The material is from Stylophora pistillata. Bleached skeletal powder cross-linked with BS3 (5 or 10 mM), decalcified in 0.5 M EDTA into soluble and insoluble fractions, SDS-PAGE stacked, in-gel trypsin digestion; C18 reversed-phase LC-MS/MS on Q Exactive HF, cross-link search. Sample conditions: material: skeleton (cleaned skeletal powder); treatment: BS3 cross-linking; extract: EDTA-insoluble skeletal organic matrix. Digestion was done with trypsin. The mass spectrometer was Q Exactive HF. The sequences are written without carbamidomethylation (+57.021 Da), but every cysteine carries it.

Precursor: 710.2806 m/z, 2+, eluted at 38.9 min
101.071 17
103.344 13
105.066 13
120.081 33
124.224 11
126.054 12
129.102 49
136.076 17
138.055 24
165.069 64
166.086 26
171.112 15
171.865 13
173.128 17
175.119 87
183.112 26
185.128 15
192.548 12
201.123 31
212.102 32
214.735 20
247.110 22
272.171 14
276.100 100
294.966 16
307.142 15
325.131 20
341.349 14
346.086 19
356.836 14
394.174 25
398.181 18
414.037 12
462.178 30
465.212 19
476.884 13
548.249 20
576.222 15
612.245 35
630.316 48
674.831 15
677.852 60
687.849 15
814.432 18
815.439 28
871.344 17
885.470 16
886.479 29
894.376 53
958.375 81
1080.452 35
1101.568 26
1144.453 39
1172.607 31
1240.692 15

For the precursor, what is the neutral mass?
1418.547 Da. Working: subtract the proton mass 1.00728 from the m/z, then multiply by 2.

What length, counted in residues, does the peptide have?
11 residues.

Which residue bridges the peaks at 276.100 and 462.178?
Subtraction gives 186.078, which matches the residue mass of tryptophan (W) (186.079).

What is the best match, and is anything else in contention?
* M[Oxidation]QWSCVM[Oxidation]ASCK - near certain, 99%

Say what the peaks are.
[(307.142, "y2"), (394.174, "y3"), (465.212, "y4"), (612.245, "y5"), (871.344, "y7"), (958.375, "y8"), (1144.453, "y9"), (276.100, "b2"), (462.178, "b3"), (129.102, "y1-H2O"), (548.249, "y5-CH4SO"), (894.376, "y8-CH4SO"), (1080.452, "y9-CH4SO"), (212.102, "b2-CH4SO"), (398.181, "b3-CH4SO"), (101.071, "Q immonium")]

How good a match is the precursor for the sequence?
The calculated m/z is 710.2798, so the error is +1.1 ppm.

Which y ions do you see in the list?
y2, y3, y4, y5, y7, y8 and y9.

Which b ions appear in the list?
b2 and b3.